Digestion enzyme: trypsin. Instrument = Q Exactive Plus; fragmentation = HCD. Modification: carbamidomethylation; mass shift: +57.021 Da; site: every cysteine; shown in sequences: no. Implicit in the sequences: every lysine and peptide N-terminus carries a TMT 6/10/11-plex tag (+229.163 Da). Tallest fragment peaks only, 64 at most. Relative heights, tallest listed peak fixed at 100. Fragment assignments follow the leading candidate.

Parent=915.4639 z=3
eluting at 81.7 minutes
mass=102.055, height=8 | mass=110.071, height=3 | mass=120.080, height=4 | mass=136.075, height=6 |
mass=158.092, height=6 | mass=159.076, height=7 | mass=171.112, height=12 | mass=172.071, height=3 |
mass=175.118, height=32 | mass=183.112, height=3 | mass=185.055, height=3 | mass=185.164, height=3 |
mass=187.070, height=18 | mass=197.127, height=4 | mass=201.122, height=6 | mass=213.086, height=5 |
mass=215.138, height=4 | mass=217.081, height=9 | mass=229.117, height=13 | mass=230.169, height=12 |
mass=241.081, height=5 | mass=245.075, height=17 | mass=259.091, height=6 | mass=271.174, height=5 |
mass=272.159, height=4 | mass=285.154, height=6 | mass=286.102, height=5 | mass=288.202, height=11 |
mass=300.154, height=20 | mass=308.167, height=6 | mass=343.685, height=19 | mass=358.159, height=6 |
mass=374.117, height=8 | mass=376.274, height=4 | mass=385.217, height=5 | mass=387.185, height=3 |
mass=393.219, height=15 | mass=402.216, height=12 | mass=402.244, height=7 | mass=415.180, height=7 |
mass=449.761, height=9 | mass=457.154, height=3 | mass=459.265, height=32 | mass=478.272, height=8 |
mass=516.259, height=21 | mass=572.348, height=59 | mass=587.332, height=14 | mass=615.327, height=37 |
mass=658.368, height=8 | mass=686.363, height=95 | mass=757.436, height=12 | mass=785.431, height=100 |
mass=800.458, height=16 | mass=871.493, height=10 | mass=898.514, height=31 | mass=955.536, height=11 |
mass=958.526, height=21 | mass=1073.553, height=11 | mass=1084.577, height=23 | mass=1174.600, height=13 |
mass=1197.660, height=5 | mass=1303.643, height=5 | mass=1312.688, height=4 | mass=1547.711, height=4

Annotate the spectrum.
y1 at 175.118, y2 at 288.202, y3 at 402.244, y4 at 459.265, y5 at 572.348, y7 at 800.458, y8 at 871.493, y9 at 958.526, y10 at 1073.553, y11 at 1174.600, y12 at 1303.643, y14 at 1547.711, b2 at 402.216, b3 at 516.259, b4 at 615.327, b5 at 686.363, b6 at 785.431, b7 at 898.514, b8 at 955.536, b9 at 1084.577, b10 at 1197.660, b11 at 1312.688, y1-NH3 at 158.092, y2-NH3 at 271.174, y3-NH3 at 385.217, a4 at 587.332, a5 at 658.368, a6 at 757.436, SA internal at 159.076, VA internal at 171.112, GN internal at 172.071, GE internal at 187.070, ID-CO internal at 201.122, TD internal at 217.081, ID internal at 229.117, EE-H2O internal at 241.081, DE internal at 245.075, EE internal at 259.091, SAL internal at 272.159, NVA internal at 285.154, IGE internal at 300.154, EID internal at 358.159, DEE internal at 374.117, DSAL internal at 387.185, GEID internal at 415.180, immonium E at 102.055, intact tag at 230.169

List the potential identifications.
{"GDNVAVIGEIDEETDSALDLGNIR": 0.99}

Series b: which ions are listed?
b2, b3, b4, b5, b6, b7, b8, b9, b10 and b11.

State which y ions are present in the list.
y1, y2, y3, y4, y5, y7, y8, y9, y10, y11, y12 and y14.

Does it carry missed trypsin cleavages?
None were missed.

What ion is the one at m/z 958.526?
The identity of the m/z 958.526 peak is y9: the last 9 residues (SALDLGNIR), charge 1+.